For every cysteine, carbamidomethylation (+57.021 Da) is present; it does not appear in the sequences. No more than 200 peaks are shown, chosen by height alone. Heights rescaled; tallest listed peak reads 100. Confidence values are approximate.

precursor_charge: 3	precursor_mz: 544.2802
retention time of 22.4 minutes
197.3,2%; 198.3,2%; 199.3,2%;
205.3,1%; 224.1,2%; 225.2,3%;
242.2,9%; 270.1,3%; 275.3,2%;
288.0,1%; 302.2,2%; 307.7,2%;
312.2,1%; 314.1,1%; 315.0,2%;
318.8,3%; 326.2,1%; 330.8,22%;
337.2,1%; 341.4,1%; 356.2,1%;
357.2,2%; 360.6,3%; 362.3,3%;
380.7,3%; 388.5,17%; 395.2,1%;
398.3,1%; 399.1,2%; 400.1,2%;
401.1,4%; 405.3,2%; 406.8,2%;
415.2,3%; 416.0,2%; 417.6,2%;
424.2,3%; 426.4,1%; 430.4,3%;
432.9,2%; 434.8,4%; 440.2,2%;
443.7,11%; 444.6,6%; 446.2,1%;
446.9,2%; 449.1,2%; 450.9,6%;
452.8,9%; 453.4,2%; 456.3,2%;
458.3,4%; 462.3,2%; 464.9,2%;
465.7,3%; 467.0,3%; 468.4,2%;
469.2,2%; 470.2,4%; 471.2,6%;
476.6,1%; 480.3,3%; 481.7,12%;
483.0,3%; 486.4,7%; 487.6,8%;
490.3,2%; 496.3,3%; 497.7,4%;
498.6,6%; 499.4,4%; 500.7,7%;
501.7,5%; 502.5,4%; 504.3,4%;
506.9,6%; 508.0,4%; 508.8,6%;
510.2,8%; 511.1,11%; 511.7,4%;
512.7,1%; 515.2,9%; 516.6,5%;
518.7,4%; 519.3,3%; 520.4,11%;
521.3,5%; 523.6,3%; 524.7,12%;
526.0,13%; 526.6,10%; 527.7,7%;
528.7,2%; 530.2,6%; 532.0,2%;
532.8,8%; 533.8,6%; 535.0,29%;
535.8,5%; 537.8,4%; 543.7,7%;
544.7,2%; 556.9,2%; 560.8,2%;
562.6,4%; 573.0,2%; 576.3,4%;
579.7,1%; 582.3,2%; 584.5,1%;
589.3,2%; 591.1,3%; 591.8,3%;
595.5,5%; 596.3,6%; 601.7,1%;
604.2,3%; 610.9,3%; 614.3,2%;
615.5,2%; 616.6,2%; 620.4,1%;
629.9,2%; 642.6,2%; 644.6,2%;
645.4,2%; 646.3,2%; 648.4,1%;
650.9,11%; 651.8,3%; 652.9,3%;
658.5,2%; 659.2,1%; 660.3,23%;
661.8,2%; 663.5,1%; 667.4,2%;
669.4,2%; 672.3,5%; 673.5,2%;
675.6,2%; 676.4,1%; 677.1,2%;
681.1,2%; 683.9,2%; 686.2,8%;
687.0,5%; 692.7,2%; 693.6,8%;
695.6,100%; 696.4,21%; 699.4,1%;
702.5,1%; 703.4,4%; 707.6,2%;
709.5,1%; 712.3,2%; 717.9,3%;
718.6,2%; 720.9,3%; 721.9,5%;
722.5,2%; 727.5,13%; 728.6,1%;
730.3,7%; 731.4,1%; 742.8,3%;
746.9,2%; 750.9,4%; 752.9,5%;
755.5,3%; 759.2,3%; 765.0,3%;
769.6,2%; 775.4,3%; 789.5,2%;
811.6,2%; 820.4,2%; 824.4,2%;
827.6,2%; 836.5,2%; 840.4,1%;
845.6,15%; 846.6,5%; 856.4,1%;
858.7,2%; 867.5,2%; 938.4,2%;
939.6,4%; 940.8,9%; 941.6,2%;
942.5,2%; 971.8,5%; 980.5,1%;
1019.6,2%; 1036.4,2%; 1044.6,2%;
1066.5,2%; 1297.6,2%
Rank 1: LKAEGLDEDGEKQAK (confidence 0.99)
Calculated monoisotopic mass: 1629.8210 Da
Precursor mass error: -1.4 ppm
Matched intensity: 27%
Observed mass: 1629.819 Da
Interpreted peaks:
b2 242.2
y6(2+) 330.8
y7(2+) 388.5
y8-18(2+) 443.7
y8(2+) 452.8
y9(2+) 510.2
b10(2+) 515.2
y12-18(2+) 650.9
y6 660.3
y13(2+) 695.6
b7 727.5
b7 iso1 728.6
y7 775.4

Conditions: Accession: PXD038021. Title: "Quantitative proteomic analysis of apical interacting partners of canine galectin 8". In terms of species, the sample is from Canis lupus familiaris. Apical surface biotinylation, GST-galectin 8 incubation, two-step affinity purification, SDS-PAGE with silver stain, band excision, in-gel tryptic digestion, LC-MS/MS on LTQ-Orbitrap Elite. Conditions of this sample: treatment: GST-galectin 8 pull-down; extract: apical biotinylation and two-step affinity purification. Enzyme used for proteolysis: trypsin. Setup: LTQ Orbitrap Elite, CID. Low-resolution MS/MS; allow 0.5 m/z on fragment masses.